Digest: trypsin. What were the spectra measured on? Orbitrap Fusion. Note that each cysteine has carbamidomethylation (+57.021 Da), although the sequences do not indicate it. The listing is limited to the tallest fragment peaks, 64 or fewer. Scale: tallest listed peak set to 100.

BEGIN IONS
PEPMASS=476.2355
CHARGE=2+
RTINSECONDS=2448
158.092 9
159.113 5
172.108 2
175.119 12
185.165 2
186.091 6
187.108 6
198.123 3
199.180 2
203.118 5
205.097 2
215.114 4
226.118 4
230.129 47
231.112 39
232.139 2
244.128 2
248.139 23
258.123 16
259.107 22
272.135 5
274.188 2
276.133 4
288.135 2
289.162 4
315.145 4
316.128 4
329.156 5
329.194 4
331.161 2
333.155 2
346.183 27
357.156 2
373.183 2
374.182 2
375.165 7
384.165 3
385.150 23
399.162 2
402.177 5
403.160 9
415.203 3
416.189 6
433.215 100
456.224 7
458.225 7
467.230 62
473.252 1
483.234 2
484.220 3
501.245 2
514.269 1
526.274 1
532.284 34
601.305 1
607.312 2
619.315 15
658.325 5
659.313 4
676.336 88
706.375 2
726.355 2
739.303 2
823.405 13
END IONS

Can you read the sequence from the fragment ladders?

A neutral mass of 950.456 Da follows from the precursor at m/z 476.2355 with charge 2+.

Starting from water plus a proton (19.018), the y series reads from the C-terminus:
y1 175.119: +156.101 = R
y2 232.139: +57.020 = G
y3 289.162: +57.023 = G
y4 346.183: +57.021 = G
y5 433.215: +87.032 = S
y6 532.284: +99.069 = V
y7 619.315: +87.031 = S
y8 676.336: +57.021 = G
y9 823.405: +147.069 = F
From the last y ion to the whole peptide (MH+): 128.06 = Q

b-ion ladder, read starting at the N-terminus, from a single proton (1.007):
b2 276.133: +275.126 = perhaps F + Q, or K + M(+15.99) (order unknown)
b3 333.155: +57.022 = G

The peptide comes out as QFGSVSGGGR, calculated mass 950.457 Da.

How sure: confident, 99%
Peak identities: 158.092 = y1-NH3, 159.113 = internal SV-CO, 175.119 = y1, 187.108 = internal SV, 205.097 = internal FG, 215.114 = y2-NH3, 226.118 = internal GSV-H2O, 232.139 = y2, 244.128 = internal GSV, 248.139 = a2, 258.123 = b2-H2O, 259.107 = b2-NH3, 272.135 = y3-NH3, 276.133 = b2, 289.162 = y3, 315.145 = b3-H2O, 316.128 = b3-NH3, 329.156 = y4-NH3, 331.161 = internal GSVS, 333.155 = b3, 346.183 = y4, 402.177 = b4-H2O, 403.160 = b4-NH3, 415.203 = y5-H2O, 416.189 = y5-NH3, 433.215 = y5, 467.230 = p-H2O²⁺, 501.245 = b5-H2O, 514.269 = y6-H2O, 532.284 = y6, 601.305 = y7-H2O, 619.315 = y7, 658.325 = y8-H2O, 659.313 = y8-NH3, 676.336 = y8, 823.405 = y9